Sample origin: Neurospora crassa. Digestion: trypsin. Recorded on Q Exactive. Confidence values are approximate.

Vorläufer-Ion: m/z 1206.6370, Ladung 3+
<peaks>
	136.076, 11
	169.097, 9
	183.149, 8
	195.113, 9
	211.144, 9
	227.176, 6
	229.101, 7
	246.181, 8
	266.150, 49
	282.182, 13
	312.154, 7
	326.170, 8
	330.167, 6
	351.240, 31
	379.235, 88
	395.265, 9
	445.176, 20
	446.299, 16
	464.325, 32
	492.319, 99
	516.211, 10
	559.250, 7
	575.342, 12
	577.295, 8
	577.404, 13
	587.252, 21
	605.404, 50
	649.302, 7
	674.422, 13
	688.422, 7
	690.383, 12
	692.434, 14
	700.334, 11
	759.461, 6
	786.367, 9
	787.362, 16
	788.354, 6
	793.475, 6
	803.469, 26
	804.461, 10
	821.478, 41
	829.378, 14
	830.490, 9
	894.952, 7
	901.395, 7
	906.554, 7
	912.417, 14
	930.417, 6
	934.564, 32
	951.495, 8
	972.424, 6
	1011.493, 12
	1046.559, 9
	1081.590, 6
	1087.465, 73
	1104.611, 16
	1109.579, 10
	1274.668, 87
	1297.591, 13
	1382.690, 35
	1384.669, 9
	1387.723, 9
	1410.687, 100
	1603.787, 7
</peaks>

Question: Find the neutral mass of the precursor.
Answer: It comes to 3616.889 Da, via (m/z − 1.00728) × 3.

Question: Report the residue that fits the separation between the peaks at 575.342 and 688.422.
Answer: They sit 113.080 apart, and that matches leucine or isoleucine (L/I) (residue mass 113.084).

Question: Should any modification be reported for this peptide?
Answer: No reportable modification.

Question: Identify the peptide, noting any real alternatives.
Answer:
1) ADDTRVEGQDPLIPPALLISEIPMTDAALETVVK (confidence 99%)

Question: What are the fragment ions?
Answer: y2 +VK at 246.181, y4 +TV at 446.299, y5 +E at 575.342, y6 +L at 688.422, y7 +A at 759.461, y8 +A at 830.490, y10 +TD at 1046.559, y12 +PM at 1274.668, y13 +I at 1387.723, y21^2 at 1104.611, b5 at 559.250, b7 +VE at 787.362, b9 +GQ at 972.424, b10 +D at 1087.465, b12 +PL at 1297.591, b12^2 at 649.302, b13 +I at 1410.687, b17^2 at 894.952, b18^2 +L at 951.495, a13 at 1382.690, internal-PPA at 266.150, internal-PAL at 282.182, internal-ISE-18 at 312.154, internal-DPL at 326.170, internal-ISE at 330.167, internal-IPPA at 379.235, internal-PALL at 395.265, internal-PMTD at 445.176, internal-PPALL at 492.319, internal-PMTDA at 516.211, internal-PMTDAA at 587.252, internal-PPALLI at 605.404

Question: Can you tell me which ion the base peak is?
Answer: mz=1410.687; ion=b13; description=the first 13 residues (ADDTRVEGQDPLI), charge 1+

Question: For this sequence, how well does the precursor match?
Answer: Error -0.5 ppm vs. calculated m/z 1206.6376.

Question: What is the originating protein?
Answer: Phospho-2-dehydro-3-deoxyheptonate aldolase (aro-6, Q7S715), residues 11 to 44.